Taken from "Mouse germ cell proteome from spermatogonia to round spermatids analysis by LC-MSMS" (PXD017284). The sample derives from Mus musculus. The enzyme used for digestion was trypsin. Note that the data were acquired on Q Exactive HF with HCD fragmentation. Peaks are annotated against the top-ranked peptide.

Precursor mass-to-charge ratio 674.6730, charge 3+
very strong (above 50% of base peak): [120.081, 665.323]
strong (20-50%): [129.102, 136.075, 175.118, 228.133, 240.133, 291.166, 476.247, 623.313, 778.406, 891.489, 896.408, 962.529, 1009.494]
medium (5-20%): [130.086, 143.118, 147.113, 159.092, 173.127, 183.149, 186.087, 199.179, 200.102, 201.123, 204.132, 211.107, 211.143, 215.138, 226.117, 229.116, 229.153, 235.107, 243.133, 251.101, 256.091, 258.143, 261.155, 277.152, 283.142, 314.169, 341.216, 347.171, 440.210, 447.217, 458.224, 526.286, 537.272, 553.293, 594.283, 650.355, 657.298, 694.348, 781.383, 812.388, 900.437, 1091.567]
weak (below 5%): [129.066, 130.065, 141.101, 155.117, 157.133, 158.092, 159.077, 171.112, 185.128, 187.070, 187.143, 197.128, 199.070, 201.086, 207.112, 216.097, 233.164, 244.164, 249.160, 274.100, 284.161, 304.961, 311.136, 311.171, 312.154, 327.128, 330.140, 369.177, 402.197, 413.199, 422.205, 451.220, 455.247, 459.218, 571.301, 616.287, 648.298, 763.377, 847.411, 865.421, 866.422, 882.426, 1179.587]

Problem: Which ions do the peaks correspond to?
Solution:
120.08  imm F
129.10  y1-H2O
130.09  y1-NH3
147.11  y1
204.13  y2
211.11  b2-NH3
228.13  b2
256.09  int. DSA-H2O
274.10  int. DSA
291.17  y3
330.14  int. GQSG
341.22  b3
402.20  y4-NH3
459.22  y5-NH3
476.25  y5
623.31  y6
694.35  y7
763.38  y8-H2O
781.38  y8
882.43  b9-H2O
896.41  y9
900.44  b9
1009.49  y10
1179.59  y12

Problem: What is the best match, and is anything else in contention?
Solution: VQLSTGEQGIIDSAFGQSGK
Conf.: very strong, 99%
Could also be: none

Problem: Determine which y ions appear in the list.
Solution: y1, y2, y3, y5, y6, y7, y8, y9, y10 and y12.

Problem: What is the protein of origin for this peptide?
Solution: Selenocysteine-specific elongation factor (Eefsec, Q9JHW4), residues 495 to 514.

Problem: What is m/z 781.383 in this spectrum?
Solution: m/z: 781.383 | Ion: y8 | Description: the last 8 residues (SAFGQSGK), charge 1+

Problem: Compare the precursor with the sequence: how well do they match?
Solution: That is an error of -4.6 ppm, since the calculated m/z is 674.6761.